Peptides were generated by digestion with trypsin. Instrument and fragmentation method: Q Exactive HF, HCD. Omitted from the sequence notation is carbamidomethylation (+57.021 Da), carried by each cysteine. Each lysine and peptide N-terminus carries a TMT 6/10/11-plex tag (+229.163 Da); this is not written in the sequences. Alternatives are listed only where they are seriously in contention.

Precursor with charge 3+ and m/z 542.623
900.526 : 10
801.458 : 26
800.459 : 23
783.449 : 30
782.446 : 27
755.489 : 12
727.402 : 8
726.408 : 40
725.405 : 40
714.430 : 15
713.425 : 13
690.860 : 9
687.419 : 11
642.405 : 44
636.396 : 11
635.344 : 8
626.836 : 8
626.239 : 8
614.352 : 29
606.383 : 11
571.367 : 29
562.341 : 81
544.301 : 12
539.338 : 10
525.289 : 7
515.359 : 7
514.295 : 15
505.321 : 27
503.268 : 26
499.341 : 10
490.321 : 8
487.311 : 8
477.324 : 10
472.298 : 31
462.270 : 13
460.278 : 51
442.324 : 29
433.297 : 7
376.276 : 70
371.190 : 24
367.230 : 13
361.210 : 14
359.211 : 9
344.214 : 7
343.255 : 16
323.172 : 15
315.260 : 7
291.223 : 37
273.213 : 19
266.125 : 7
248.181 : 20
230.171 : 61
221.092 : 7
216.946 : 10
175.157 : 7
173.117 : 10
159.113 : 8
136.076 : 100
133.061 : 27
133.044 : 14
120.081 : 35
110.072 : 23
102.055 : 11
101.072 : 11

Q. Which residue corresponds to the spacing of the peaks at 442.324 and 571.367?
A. Taking the difference yields 129.043, in agreement with glutamate (E), residue mass 129.043.

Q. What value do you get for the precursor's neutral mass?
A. It is 1624.847 Da, since (m/z − 1.00728) × 3 gives that value.

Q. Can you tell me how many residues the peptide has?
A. Number of residues: 12.

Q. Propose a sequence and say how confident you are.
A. LVEALCAEHQIN
Certainty: 99%

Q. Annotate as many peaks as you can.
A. 101.072 -> Imm-Q, 102.055 -> Imm-E, 110.072 -> Imm-H, 133.044 -> Imm-C(cam), 133.061 -> y1, 230.171 -> whole tag, 315.260 -> a1, 343.255 -> b1, 442.324 -> b2, 571.367 -> b3, 626.836 -> b9++, 642.405 -> b4, 690.860 -> b10++, 755.489 -> b5

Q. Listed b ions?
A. b1, b2, b3, b4, b5, b9 and b10.